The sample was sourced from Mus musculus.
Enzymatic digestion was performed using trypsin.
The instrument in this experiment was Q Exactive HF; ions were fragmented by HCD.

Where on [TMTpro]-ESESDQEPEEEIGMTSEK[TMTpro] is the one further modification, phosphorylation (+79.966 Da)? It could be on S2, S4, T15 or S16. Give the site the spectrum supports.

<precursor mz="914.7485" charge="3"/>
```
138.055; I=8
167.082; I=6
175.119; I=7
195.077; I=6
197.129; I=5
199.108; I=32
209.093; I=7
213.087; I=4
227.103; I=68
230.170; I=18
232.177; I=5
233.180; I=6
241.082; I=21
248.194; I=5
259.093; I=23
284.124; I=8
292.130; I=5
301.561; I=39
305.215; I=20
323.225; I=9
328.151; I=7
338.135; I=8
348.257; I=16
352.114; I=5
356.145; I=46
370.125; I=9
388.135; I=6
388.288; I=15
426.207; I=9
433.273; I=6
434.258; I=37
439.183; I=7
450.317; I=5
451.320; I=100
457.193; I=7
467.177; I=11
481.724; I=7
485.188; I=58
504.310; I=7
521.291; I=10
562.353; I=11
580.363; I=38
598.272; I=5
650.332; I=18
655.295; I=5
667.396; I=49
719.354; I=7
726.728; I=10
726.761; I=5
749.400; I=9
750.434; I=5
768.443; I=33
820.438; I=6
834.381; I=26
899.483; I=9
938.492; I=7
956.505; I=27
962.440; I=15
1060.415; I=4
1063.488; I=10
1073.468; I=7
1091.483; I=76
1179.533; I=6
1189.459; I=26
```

The peptide is [TMTpro]-ESES[Phospho]DQEPEEEIGMTSEK[TMTpro]; the site is S4. On the basis of b2+ at 521.291 and b3+ at 650.332, the site that fits is S4, not S2. The modification must be on S4, not on T15, to fit y4+ at 768.443, y6+ at 956.505 and b7+ at 1189.459. For y3+ at 667.396, y4+ at 768.443 and y6+ at 956.505, S4 gives a match and placement on S16 gives none.

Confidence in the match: 0.99
Fragment ions:
451.32 y1+
580.36 y2+
667.40 y3+
768.44 y4+
899.48 y5+
956.51 y6+
434.26 b1+
521.29 b2+
650.33 b3+
1060.42 b6+
1189.46 b7+
562.35 y2-H2O+
750.43 y4-H2O+
938.49 y6-H2O+
719.35 b4-H3PO4+
834.38 b5-H3PO4+
962.44 b6-H3PO4+
1091.48 b7-H3PO4+
199.11 EP-CO internal
209.09 EP-H2O internal
227.10 EP internal
241.08 EE-H2O internal
259.09 EE internal
338.14 EPE-H2O internal
356.15 EPE internal
370.13 EEE-H2O internal
388.14 EEE internal
485.19 EPEE internal
598.27 PEEEI internal
655.30 PEEEIG internal
305.22 tag ion